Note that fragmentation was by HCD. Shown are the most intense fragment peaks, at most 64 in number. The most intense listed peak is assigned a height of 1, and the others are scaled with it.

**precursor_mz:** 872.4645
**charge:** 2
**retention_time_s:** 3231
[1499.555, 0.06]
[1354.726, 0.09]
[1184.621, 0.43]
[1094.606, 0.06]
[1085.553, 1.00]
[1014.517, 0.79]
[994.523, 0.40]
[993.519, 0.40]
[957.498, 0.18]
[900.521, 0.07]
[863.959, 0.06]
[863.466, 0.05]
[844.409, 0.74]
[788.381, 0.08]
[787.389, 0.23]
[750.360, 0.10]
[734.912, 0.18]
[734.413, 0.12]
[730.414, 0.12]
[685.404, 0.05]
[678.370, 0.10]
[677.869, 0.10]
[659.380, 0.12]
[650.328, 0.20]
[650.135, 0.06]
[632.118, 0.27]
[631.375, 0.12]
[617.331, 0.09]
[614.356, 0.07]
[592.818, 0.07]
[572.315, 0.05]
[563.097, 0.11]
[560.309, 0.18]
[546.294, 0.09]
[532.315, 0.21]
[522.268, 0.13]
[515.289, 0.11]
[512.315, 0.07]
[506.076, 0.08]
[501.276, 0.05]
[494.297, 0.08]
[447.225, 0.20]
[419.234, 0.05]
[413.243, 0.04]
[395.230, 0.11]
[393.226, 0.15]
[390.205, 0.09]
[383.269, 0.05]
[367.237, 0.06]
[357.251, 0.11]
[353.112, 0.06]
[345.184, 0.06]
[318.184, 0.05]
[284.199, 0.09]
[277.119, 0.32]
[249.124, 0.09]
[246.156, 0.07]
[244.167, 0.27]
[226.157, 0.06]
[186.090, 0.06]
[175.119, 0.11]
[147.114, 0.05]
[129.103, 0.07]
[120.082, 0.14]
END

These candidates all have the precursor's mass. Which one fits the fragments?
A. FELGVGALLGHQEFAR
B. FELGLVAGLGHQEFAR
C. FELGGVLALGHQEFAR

B, i.e. FELGLVAGLGHQEFAR.

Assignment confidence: 0.99
Ions assigned: {"120.082": "immonium F", "175.119": "y1", "246.156": "y2", "249.124": "a2", "277.119": "b2", "284.199": "internal LGL", "383.269": "internal LGLV", "390.205": "b3", "393.226": "y3", "413.243": "internal ELGL", "419.234": "a4", "447.225": "b4", "522.268": "y4", "532.315": "a5", "560.309": "b5", "592.818": "y11^2", "650.328": "y5", "659.380": "b6", "677.869": "y13^2", "678.370": "y13^2 13C", "730.414": "b7", "734.413": "y14^2", "734.912": "y14^2 13C", "787.389": "y6", "844.409": "y7", "863.466": "precursor-H2O^2", "863.959": "precursor-NH3^2", "900.521": "b9", "957.498": "y8", "1014.517": "y9", "1085.553": "y10", "1094.606": "b11", "1184.621": "y11", "1354.726": "y13"}